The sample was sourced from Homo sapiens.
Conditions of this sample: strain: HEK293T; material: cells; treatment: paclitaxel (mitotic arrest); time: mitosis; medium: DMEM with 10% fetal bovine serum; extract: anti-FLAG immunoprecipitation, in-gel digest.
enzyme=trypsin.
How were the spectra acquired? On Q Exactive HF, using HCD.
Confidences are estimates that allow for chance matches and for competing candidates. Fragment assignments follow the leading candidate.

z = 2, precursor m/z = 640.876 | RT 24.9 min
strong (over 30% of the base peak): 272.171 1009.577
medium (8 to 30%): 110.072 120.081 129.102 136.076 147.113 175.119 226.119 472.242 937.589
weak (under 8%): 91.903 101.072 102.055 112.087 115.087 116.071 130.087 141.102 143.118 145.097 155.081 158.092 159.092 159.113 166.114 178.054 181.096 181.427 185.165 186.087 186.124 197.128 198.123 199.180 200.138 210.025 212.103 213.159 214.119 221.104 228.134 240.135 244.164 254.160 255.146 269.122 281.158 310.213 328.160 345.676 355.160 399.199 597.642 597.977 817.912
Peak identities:
* 101.072 = a1
* 112.087 = immonium R-NH3
* 158.092 = a2
* 175.119 = y1
* 186.087 = b2
* 214.119 = internal-AAA
* 254.160 = y2-H2O
* 255.146 = y2-NH3
* 272.171 = y2
* 328.160 = b4
* 399.199 = b5
* 1009.577 = b10
Best match: (cam)-AGAAAILIRDPR (confidence 0.35)
Measured neutral mass: 1279.737 Da